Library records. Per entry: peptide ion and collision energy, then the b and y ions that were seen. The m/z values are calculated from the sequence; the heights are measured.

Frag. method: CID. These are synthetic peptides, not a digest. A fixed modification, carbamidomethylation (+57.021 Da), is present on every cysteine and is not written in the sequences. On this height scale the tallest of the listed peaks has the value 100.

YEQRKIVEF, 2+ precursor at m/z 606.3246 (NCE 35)
293.113:10 = b2|295.129:8 = y2|318.192:1 = y5(2+)
353.188:8 = b5(2+)|394.197:10 = y3|396.242:11 = y6(2+)
409.730:7 = b6(2+)|421.172:4 = b3|459.264:37 = b7(2+)
460.272:56 = y7(2+)|507.281:7 = y4|523.785:100 = b8(2+)
524.793:6 = y8(2+)|577.273:11 = b4|635.376:2 = y5
705.368:21 = b5|791.477:5 = y6|818.452:42 = b6
917.520:57 = b7|919.536:13 = y7|1046.563:9 = b8
1048.579:2 = y8

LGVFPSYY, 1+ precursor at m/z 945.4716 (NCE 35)
345.145:10 = y2|417.250:2 = b4|432.177:2 = y3
514.302:2 = b5|529.229:100 = y4|601.334:6 = b6
676.298:32 = y5|764.398:55 = b7|775.366:2 = y6

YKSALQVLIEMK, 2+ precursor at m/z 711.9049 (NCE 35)
278.153:10 = y2|292.166:15 = b2|379.198:3 = b3
407.196:7 = y3|450.235:3 = b4|508.811:1 = b9(2+)
520.280:11 = y4|563.319:8 = b5|566.326:1 = y10(2+)
630.373:13 = y11(2+)|633.364:11 = y5|638.852:4 = b11(2+)
691.377:7 = b6|732.432:11 = y6|790.446:8 = b7
860.491:20 = y7|903.530:12 = b8|973.575:18 = y8
1016.614:17 = b9|1044.612:19 = y9|1131.644:100 = y10
1145.656:20 = b10|1276.697:6 = b11